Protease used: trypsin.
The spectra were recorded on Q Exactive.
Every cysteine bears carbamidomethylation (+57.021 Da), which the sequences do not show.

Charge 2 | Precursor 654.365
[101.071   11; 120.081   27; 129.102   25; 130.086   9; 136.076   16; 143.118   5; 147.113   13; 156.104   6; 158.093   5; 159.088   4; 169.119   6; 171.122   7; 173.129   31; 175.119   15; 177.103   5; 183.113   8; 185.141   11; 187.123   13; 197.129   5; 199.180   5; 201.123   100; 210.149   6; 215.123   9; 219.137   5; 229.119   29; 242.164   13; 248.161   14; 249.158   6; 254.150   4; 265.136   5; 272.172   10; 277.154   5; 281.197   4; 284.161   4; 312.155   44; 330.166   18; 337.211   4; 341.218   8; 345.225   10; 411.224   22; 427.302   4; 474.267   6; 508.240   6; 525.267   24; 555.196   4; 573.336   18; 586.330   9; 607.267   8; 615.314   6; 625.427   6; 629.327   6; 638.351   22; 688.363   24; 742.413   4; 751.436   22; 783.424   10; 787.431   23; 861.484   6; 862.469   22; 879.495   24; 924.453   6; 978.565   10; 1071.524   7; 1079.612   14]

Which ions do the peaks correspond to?
ion	m/z
y1	147.113
y2	248.161
y3	411.224
y4	525.267
y5	638.351
y6	751.436
y7	879.495
y8	978.565
y9	1079.612
b2	229.119
b3	330.166
y1-H2O	129.102
y1-NH3	130.086
y4-NH3	508.240
y7-H2O	861.484
y7-NH3	862.469
b3-H2O	312.155
a2	201.123
VQL internal	341.218
imm Q	101.071
imm Y	136.076

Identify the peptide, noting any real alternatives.
DITVQLLNYTK - 99%

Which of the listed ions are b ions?
b2 and b3.

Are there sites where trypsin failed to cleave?
No missed sites.